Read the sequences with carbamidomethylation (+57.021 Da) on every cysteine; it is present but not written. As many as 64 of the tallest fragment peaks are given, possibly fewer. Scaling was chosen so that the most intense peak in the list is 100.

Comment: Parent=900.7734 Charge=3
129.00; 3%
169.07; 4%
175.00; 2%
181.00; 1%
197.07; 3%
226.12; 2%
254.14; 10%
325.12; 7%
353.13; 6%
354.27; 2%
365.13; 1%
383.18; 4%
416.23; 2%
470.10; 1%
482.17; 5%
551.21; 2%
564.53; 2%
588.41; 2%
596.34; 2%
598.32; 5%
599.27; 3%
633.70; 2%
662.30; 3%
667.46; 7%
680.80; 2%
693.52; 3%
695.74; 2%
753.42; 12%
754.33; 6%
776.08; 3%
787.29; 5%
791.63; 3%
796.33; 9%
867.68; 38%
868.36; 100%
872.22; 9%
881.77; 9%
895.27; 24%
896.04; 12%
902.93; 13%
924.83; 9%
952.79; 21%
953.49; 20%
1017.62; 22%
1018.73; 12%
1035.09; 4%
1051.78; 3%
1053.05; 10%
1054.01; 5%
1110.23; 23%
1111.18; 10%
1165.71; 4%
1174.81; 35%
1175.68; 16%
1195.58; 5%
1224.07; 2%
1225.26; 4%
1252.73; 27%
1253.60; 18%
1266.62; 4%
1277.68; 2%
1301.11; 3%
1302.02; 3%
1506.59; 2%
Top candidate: VPGVENAEGPAQREAPEGQGQGPQAAR, probability 99%
Calculated monoisotopic mass: 2699.3012 Da | Mass error: -1.0 ppm | Matched intensity: 46% | Bonds covered: 12 of 26 | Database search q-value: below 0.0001 | Protein match: Protein phosphatase 1 regulatory subunit 12C (Ppp1r12c, Q3UMT1) | Taxon: Mus musculus | Neutral mass: 2699.298 Da | Order taken from the database: P10-E14, P16-Q21, G22-R27
Fragment ions:
129.00; 3% = none
169.07; 4% = a2+
175.00; 2% = none
181.00; 1% = none
197.07; 3% = b2+
226.12; 2% = none
254.14; 10% = b3+
325.12; 7% = none
353.13; 6% = b4+
354.27; 2% = b4+ iso1
365.13; 1% = none
383.18; 4% = none
416.23; 2% = none
470.10; 1% = none
482.17; 5% = b5+
551.21; 2% = none
564.53; 2% = none
588.41; 2% = none
596.34; 2% = b6+
598.32; 5% = y12++
599.27; 3% = none
633.70; 2% = y13++
662.30; 3% = none
667.46; 7% = b7+
680.80; 2% = none
693.52; 3% = none
695.74; 2% = none
753.42; 12% = b15++
754.33; 6% = none
776.08; 3% = none
787.29; 5% = none
791.63; 3% = none
796.33; 9% = b8+
867.68; 38% = y26+++ or y17-NH3++
868.36; 100% = none
872.22; 9% = none
881.77; 9% = none
895.27; 24% = none
896.04; 12% = none
902.93; 13% = none
924.83; 9% = y18++
952.79; 21% = y19++
953.49; 20% = none
1017.62; 22% = y20++
1018.73; 12% = none
1035.09; 4% = none
1051.78; 3% = b21++
1053.05; 10% = y21++
1054.01; 5% = none
1110.23; 23% = y22++
1111.18; 10% = none
1165.71; 4% = y23-H2O++
1174.81; 35% = y23++
1175.68; 16% = none
1195.58; 5% = y12+
1224.07; 2% = y24++
1225.26; 4% = none
1252.73; 27% = y25++
1253.60; 18% = none
1266.62; 4% = y13+
1277.68; 2% = none
1301.11; 3% = y26++
1302.02; 3% = none
1506.59; 2% = none

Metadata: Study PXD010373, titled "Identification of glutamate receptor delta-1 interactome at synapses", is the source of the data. Source species: Mus musculus. Conditions of this sample: strain: Swiss; material: brain synaptic membrane fraction; time: postnatal day 15; extract: immunoprecipitation, on-bead tryptic digest. Proteins were subjected to digestion with trypsin. The mass spectrometer used was Orbitrap Fusion Lumos, with HCD as the fragmentation method. Fragments were measured at unit resolution, so match them within 0.5 m/z.